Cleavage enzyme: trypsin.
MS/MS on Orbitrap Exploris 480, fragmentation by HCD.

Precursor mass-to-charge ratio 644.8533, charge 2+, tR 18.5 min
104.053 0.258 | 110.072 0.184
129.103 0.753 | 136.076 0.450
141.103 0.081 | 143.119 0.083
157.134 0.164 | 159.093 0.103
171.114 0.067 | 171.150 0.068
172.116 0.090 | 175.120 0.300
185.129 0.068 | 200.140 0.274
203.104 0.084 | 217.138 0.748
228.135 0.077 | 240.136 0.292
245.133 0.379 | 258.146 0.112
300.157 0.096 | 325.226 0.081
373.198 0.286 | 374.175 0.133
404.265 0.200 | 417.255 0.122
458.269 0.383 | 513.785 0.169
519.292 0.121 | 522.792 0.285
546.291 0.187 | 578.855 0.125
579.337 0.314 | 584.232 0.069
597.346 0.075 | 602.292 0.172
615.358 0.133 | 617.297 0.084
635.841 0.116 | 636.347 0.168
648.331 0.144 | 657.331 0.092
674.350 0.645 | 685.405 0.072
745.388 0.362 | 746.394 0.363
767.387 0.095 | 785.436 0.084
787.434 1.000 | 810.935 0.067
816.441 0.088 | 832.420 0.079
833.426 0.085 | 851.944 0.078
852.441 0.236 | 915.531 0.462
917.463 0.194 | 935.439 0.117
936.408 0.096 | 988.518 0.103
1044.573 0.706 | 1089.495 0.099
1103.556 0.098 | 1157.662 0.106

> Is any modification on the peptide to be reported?
The answer is no.

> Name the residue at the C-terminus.
It is arginine (R).

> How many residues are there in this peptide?
Length: 10 residues.

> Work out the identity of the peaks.
m/z 104.053: Imm-M
m/z 175.120: y1
m/z 217.138: a2
m/z 240.136: internal-EK-H2O
m/z 245.133: b2
m/z 258.146: internal-EK
m/z 374.175: b3
m/z 458.269: y7++
m/z 513.785: y8-H2O++
m/z 522.792: y8++
m/z 546.291: y4
m/z 579.337: y9++
m/z 597.346: b5-H2O
m/z 615.358: b5
m/z 674.350: y5
m/z 787.434: y6
m/z 915.531: y7
m/z 1044.573: y8
m/z 1157.662: y9

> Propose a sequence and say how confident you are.
1) MLEKLQEIER	firm, 99%
Probable co-eluting peptide: MEWHYTSYSPEDTRK (3+), giving y3 404.265, y4 519.292, b4 584.232, y5 648.331, y6 745.388, y7 832.420